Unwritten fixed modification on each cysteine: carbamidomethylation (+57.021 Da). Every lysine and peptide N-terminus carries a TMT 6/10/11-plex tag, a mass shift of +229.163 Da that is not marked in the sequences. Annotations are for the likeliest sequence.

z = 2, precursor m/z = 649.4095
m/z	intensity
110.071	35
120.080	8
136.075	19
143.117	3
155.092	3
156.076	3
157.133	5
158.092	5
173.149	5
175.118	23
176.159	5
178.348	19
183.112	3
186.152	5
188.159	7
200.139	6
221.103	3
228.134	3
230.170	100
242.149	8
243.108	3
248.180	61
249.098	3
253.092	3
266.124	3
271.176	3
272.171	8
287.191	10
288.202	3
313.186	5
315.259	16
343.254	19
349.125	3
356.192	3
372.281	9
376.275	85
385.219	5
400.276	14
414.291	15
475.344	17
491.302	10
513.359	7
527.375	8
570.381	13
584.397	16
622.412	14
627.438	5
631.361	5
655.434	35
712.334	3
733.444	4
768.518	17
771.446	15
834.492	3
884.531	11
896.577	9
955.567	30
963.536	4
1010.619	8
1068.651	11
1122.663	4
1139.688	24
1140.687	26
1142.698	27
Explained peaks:
y1	175.118
y2	288.202
y7	771.446
y8	884.531
y9	955.567
b1	343.254
b2	414.291
b3	527.375
b4	584.397
b5	655.434
b6	768.518
b7	896.577
b8	1010.619
y1-NH3	158.092
y2-NH3	271.176
y3-NH3	385.219
a1	315.259
a5	627.438
internal-ALG	242.149
internal-ALQ	313.186
internal-LQN	356.192
cleaved tag	230.170
Candidate: LALGALQNIR (99%)
Modifications: only the fixed ones | Monoisotopic mass: 1296.8081 Da | Precursor error: -2.8 ppm | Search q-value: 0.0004

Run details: The study's record names Homo sapiens and Mus musculus. Conditions of this sample: material: patient-derived xenograft tumor; clinical group: ER-positive breast cancer; fraction: 04. Protease for the digest: trypsin. Acquisition: HCD on LTQ Orbitrap.